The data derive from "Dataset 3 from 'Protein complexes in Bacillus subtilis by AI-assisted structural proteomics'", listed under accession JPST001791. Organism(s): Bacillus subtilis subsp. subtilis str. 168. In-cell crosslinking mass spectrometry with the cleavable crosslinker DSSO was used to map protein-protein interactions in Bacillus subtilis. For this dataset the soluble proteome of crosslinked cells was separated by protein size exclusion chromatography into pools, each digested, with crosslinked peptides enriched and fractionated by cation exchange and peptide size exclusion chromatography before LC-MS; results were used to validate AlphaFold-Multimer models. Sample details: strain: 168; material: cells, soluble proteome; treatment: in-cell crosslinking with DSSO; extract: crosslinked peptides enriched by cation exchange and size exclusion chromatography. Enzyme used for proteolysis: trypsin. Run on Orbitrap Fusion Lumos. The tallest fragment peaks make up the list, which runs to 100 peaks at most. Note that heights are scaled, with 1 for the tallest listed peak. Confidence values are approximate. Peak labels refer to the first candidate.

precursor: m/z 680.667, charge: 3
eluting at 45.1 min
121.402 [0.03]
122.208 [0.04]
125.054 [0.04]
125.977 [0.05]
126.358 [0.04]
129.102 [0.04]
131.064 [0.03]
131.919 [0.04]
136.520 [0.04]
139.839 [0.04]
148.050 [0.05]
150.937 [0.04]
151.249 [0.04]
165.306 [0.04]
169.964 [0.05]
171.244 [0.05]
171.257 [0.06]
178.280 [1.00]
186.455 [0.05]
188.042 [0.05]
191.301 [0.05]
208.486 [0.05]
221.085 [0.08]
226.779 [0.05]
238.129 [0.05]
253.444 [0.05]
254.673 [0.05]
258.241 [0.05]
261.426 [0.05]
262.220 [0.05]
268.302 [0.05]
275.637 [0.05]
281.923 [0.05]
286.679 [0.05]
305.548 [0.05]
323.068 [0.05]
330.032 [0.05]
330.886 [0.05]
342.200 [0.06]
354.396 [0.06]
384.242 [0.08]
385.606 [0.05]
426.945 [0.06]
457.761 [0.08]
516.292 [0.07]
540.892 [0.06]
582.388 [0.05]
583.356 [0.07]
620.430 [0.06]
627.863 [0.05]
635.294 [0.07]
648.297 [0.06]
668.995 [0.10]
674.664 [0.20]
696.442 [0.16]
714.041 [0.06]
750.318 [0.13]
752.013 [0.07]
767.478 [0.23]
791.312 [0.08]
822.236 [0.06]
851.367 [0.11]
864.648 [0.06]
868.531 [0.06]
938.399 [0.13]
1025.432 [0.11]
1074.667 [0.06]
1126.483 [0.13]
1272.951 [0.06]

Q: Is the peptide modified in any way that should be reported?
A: Yes, this peptide has oxidation on M8.

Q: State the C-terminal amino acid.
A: The residue is arginine (R).

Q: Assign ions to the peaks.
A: y(5) (635.294), y(6) (750.318), y(7) (851.367), y(8) (938.399), y(9) (1025.432), y(10) (1126.483), b(5) (583.356), b(6) (696.442), b(7) (767.478), b(7)++ (384.242), b(8)++ (457.761), prec-H2O+++ (674.664)

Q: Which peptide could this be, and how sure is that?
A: VRDVILAM(ox)TSSTDSQMNR
Est. probability: 99%
Other candidates: -

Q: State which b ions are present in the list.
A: b5, b6, b7 and b8.

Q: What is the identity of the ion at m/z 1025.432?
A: The identity of the m/z 1025.432 peak is y(9): the last 9 residues (SSTDSQMNR), charge 1+.